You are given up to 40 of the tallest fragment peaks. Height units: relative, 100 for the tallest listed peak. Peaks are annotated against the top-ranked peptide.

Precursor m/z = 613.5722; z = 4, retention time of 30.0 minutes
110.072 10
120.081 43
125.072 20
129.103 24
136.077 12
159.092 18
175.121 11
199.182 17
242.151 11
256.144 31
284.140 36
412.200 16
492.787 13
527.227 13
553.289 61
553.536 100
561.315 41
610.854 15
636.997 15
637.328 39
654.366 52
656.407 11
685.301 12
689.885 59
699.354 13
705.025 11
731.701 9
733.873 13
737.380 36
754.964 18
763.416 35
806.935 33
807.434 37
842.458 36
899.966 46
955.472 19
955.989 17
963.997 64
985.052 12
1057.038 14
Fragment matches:
mz,ion
175.12,y1 +R
656.41,y6
492.79,y9++ +GRD
561.32,y10++ +H
610.85,y11++ +V
654.37,y12++ +S
689.89,y13++ +A
763.42,y14++ +F
806.94,y15++ +S
842.46,y16++ +A
899.97,y17++ +D
964.00,y18++ +Q
1057.04,y19++ +W
705.03,y19+++
737.38,y20+++ +P
553.29,y20++++
242.15,b3 +AGI
955.47,y18-NH3++
256.14,int(PW-CO)
284.14,int(PW)
412.20,int(PWQ)
527.23,int(PWQD)
685.30,int(PWQDAS)
110.07,imm. H
120.08,imm. F
159.09,imm. W
553.54,y20++++ M+1
807.43,y15++ M+1
ID: AGIPWQDASFASVHGRDLASLPR, 0.99
Mods: none | Calculated monoisotopic mass: 2450.2455 Da | Matched intensity: 81% | Bond coverage: 14 of 22 | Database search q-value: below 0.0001 | Organism: Acididesulfobacillus acetoxydans | Precursor neutral mass: 2450.260 Da

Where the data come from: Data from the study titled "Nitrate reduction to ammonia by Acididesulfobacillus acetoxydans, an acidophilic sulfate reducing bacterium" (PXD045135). The sample under study is from Acididesulfobacillus acetoxydans. Recorded for this sample: strain: DSM 29876; material: cells; medium: anoxic basal medium with glycerol and yeast extract; time: mid-exponential phase; treatment: sulfate as electron acceptor (20 mM sulfate). Digestion: trypsin. Peptides were fragmented with HCD and the spectra were recorded on Orbitrap Exploris 480.